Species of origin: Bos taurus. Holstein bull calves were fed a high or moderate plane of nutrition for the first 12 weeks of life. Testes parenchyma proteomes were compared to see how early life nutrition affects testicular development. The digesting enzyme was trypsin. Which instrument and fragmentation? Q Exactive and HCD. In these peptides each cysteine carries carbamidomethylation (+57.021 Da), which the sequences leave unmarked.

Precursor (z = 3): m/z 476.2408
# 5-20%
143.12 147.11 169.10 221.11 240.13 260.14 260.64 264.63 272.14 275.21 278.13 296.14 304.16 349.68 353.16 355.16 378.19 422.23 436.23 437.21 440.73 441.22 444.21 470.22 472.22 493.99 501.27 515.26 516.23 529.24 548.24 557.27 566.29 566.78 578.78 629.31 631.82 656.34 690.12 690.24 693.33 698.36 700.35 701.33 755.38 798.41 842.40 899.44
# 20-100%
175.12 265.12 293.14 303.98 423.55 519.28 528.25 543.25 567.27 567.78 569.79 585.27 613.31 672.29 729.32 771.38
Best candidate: SAHGYIAAHPSSTK
Confidence: 0.99
Mods: none | Formula: C62H95N19O20 | Theoretical neutral mass: 1425.7001 Da | Precursor error: +0.3 ppm | Taxon: Bos taurus | Residues the ladder does not order: S1-A2, Y5-I6, S11-T13
Marked peaks: 519.28 is y5, 423.55 is y12(3+), 771.38 is b8, 147.11 is y1, 566.29 is y11(2+), 501.27 is y5-18, 798.41 is y8, 278.13 is b3-18, 296.14 is b3, 422.23 is y4, 700.35 is b7, 656.34 is y6, 353.16 is b4, 260.14 is y5(2+), 629.31 is b6
Probably co-isolated: DREAAEGLGSHER/3 at m/z 476.23, with 175.12 is y1, 272.14 is b2, 304.16 is y2, 441.22 is y3, 472.22 is b4, 528.25 is y4, 543.25 is b5, 585.27 is y5, 672.29 is b6, 729.32 is b7, 755.38 is y7, 842.40 is b8